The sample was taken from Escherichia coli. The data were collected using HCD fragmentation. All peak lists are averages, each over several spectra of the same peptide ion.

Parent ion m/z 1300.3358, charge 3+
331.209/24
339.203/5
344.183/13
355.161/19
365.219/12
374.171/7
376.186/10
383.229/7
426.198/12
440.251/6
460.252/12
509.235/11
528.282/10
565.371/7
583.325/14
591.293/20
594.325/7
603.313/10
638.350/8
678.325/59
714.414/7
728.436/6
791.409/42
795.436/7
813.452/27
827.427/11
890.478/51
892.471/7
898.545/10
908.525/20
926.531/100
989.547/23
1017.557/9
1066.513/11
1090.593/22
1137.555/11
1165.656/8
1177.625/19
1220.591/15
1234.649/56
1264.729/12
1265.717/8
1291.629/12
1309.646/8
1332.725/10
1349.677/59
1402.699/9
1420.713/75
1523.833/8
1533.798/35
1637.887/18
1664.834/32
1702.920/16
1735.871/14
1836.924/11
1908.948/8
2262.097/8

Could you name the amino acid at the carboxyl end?
It is arginine (R).

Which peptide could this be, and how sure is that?
ALPTYGPLLPAAVTSANPQEATAMLADGSTVVLSMEGVR
Certainty: 0.99

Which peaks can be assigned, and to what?
331.209,y(3) +GVR
460.252,y(4) +E
591.293,y(5) +M
678.325,y(6) +S
791.409,y(7) +L
890.478,y(8) +V
989.547,y(9) +V
1090.593,y(10) +T
1177.625,y(11) +S
1234.649,y(12) +G
1349.677,y(13) +D
1420.713,y(14) +A
1533.798,y(15) +L
1664.834,y(16) +M
1735.871,y(17) +A
1836.924,y(18) +T
2262.097,y(22)
383.229,b(4)
603.313,b(6) +YG
813.452,b(8) +PL
926.531,b(9) +L
1165.656,b(12) +PAA
1264.729,b(13) +V
1637.887,b(17)
1402.699,y(14)-H2O
365.219,b(4)-H2O
528.282,b(5)-H2O
795.436,b(8)-H2O
908.525,b(9)-H2O
898.545,a(9)
339.203,PAAV internal
355.161,PQE internal
374.171,TSAN internal
426.198,PQEA internal
440.251,PAAVT internal
1265.717,b(13) 13C

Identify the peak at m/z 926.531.
At m/z 926.531: b(9), corresponding to the first 9 residues (ALPTYGPLL), charge 1+.

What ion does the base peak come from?
At m/z 926.531 the ion is b(9), which denotes the first 9 residues (ALPTYGPLL), charge 1+.

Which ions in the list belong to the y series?
y3, y4, y5, y6, y7, y8, y9, y10, y11, y12, y13, y14, y15, y16, y17, y18 and y22.

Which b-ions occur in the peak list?
b4, b6, b8, b9, b12, b13 and b17.